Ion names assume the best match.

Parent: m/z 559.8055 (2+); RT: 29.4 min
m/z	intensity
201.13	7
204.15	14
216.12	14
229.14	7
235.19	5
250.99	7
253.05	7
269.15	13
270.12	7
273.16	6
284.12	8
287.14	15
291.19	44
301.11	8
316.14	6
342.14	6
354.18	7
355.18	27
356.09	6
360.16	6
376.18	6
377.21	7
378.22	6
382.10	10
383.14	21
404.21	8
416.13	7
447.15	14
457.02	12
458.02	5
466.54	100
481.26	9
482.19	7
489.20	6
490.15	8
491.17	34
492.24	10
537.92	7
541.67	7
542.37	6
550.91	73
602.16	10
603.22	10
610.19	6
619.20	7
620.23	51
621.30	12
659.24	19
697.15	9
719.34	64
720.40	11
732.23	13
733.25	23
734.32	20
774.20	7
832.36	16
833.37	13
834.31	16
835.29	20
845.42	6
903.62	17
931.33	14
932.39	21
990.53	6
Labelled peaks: y(2) (204.15), y(3) (291.19), y(4) (404.21), y(5) (491.17), y(6) (620.23), y(7) (719.34), y(7) 2+ (360.16), y(8) (832.36), y(9) (903.62), y(10) (990.53), b(2) (216.12), b(3) (287.14), y(3)-H2O (273.16), b(3)-H2O (269.15), b(4)-H2O (382.10), b(4)-NH3 (383.14), b(5)-H2O (481.26), b(6)-H2O (610.19), precursor-H2O 2+ (550.91), y(5) isotope (492.24), y(6) isotope (621.30), y(7) isotope (720.40)
Candidate: QSAIVESISGK (confidence 99%)
Chemical formula: C47H83N13O18 | Precursor mass error: -1.3 ppm | Bonds covered: 9 of 10 | Protein match: Uncharacterized protein YwfO (ywfO, P39651) | Location: 389-399 | Observed mass: 1117.596 Da

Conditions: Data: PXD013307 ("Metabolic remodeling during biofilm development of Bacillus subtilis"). The sample was prepared from Bacillus subtilis subsp. subtilis NCIB 3610 = ATCC 6051 = DSM 10. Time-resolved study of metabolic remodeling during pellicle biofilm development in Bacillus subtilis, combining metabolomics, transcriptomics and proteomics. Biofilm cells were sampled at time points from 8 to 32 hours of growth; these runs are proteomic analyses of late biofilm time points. Recorded for this sample: strain: NCIB 3610; material: pellicle biofilm cells; time: 28 h. The digestion used trypsin. How were the ions fragmented? By HCD. Fragment masses are of low resolution, good to about 0.5 m/z.